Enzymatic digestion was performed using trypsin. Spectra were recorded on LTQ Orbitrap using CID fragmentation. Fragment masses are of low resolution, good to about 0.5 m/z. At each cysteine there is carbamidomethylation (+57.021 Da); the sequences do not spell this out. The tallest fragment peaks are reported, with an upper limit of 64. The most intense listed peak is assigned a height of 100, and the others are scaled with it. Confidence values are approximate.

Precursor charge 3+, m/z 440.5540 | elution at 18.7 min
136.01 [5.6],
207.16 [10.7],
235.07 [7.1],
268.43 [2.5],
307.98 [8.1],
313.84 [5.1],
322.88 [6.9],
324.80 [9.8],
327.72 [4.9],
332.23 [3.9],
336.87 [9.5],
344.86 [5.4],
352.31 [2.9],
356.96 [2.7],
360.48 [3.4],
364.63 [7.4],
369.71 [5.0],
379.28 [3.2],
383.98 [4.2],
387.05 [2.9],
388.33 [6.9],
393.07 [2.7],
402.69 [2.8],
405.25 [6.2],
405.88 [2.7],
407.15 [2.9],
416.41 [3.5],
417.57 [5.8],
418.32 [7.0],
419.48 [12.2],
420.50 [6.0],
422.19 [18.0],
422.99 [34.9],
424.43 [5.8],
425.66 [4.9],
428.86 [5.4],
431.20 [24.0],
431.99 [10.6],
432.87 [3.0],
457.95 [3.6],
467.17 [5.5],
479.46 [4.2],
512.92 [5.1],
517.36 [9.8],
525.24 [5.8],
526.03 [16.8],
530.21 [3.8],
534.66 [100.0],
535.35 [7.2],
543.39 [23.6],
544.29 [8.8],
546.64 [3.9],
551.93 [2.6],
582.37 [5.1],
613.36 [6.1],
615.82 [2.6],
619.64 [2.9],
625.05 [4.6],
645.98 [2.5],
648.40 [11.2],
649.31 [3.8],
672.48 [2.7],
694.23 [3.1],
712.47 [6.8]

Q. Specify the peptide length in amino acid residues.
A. 12 residues long.

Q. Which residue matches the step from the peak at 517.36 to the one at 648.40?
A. The distance between the peaks is 131.04, which fits the residue mass of methionine (M), 131.04.

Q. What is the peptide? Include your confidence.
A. AYQHTAMEVAAK
Estimated confidence: confident
Other possibilities: -

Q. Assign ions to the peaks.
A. y4 (388.33) | y5 (517.36) | y6 (648.40) | y6^2 (324.80) | b2 (235.07) | b6 (672.48) | b6^2 (336.87) | a2 (207.16) | y6 iso1 (649.31)